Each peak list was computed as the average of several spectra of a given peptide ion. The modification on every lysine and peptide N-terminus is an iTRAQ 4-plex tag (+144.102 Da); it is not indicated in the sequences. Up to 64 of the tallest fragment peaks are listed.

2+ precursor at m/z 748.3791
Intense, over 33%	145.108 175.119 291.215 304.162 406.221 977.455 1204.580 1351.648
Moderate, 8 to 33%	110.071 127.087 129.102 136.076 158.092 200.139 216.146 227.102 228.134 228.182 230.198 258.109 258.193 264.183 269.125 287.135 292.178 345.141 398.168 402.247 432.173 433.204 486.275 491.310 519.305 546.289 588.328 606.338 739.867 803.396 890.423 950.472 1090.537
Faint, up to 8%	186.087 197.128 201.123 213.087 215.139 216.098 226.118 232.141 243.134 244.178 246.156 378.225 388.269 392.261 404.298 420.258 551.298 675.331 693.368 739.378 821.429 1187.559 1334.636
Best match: FNISSQEIEER
Estimated confidence: 0.99
Intensity explained: 65%
Order not shown by the fragments: none
Annotated peaks: 175.119 [y1] | 304.162 [y2] | 433.204 [y3] | 546.289 [y4] | 675.331 [y5] | 803.396 [y6] | 890.423 [y7] | 977.455 [y8] | 1090.537 [y9] | 1204.580 [y10] | 292.178 [b1] | 406.221 [b2] | 519.305 [b3] | 606.338 [b4] | 693.368 [b5] | 821.429 [b6] | 950.472 [b7] | 158.092 [y1-NH3] | 287.135 [y2-NH3] | 1187.559 [y10-NH3] | 588.328 [b4-H2O] | 264.183 [a1] | 378.225 [a2] | 491.310 [a3] | 739.378 [precursor-H2O++] | 739.867 [precursor-NH3++] | 200.139 [internal-NI-CO] | 201.123 [internal-IS] | 215.139 [internal-EI-CO] | 216.098 [internal-SQ] | 228.134 [internal-NI] | 243.134 [internal-EI] | 258.109 [internal-QE] | 345.141 [internal-SQE] | 432.173 [internal-SSQE] | 145.108 [tag ion]

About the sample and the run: Taxon: Plasmodium falciparum. Precursors were fragmented using HCD.